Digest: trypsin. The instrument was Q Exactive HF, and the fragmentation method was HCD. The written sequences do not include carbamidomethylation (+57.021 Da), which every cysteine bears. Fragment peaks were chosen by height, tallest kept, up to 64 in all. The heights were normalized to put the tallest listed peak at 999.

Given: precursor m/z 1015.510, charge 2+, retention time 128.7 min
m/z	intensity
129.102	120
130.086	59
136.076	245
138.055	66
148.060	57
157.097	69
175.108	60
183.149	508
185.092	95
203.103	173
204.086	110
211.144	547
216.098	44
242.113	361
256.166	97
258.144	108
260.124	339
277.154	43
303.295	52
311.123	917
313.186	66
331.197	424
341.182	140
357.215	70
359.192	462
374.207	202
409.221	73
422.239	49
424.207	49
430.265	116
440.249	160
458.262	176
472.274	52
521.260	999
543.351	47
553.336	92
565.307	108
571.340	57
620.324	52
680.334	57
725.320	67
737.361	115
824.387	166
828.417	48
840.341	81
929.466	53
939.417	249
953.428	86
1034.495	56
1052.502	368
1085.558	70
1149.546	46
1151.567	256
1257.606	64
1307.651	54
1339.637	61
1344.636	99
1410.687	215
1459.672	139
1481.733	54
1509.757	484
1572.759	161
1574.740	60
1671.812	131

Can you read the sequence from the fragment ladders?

The precursor has m/z 1015.510 and charge 2+, which gives a neutral mass of 2029.005 Da.

y series, reading in from the C-terminus, initial value water plus a proton (19.018):
y1 148.060: +129.042 = E
y2 311.123: +163.063 = Y
y3 424.207: +113.084 = L/I
y4 521.260: +97.053 = P
y5 620.324: +99.064 = V
y7 828.417: +208.093 = a gap that may be A + H (this step gives no order)
y8 929.466: +101.049 = T
y? 1085.558: +156.092 = a gap that may be R, or G + V (this step gives no order)
y? 1257.606: +172.048 = a gap that may be D + G (this step gives no order)
y? 1344.636: +87.030 = S
y? 1459.672: +115.036 = D
y? 1572.759: +113.087 = L/I
y? 1671.812: +99.053 = V
Delta (MH+ - last y): 358.20 = unidentified residues

The b series is read from the N-terminus and starts from a proton (1.007):
b2 203.103: +202.096 = a gap that may be A + M, or T + T (this step gives no order)
b3 260.124: +57.021 = G
b4 359.192: +99.068 = V
b5 458.262: +99.070 = V
b6 571.340: +113.078 = L/I
b? 1339.637: +768.297 = unidentified residues
b? 1410.687: +71.050 = A
b? 1509.757: +99.070 = V

The complement of y 828.417 lies 137.03 from b 1339.637: H

These singly charged ions give only part of the sequence: [gap 202.096]GVVLDS[gap 172.048][gap 156.092]THAVPLYE. L is written for L/I.

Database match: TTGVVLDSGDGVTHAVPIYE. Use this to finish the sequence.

202.096 Da is TT, whose residues add up to 202.095.
172.048 Da is GD, whose residues add up to 172.048.
156.092 Da is GV, whose residues add up to 156.090.
Calculated mass 2029.000 Da; observed 2029.005 Da.

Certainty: 99%
Fragment matches: 129.102 [GV-CO internal], 136.076 [imm Y], 148.060 [y1], 157.097 [GV internal], 175.108 [a2], 183.149 [PI-CO internal], 185.092 [b2-H2O], 203.103 [b2], 211.144 [PI internal], 242.113 [b3-H2O], 256.166 [GVV internal], 258.144 [TGV internal], 260.124 [b3], 277.154 [IY internal], 311.123 [y2], 331.197 [a4], 341.182 [b4-H2O], 357.215 [TGVV internal], 359.192 [b4], 374.207 [PIY internal], 409.221 [VTHA internal], 424.207 [y3], 430.265 [a5], 440.249 [b5-H2O], 458.262 [b5], 521.260 [y4], 543.351 [a6], 553.336 [b6-H2O], 571.340 [b6], 620.324 [y5], 828.417 [y7], 929.466 [y8], 1085.558 [y10], 1257.606 [y12], 1339.637 [b14], 1344.636 [y13], 1410.687 [b15], 1459.672 [y14], 1509.757 [b16], 1572.759 [y15], 1671.812 [y16]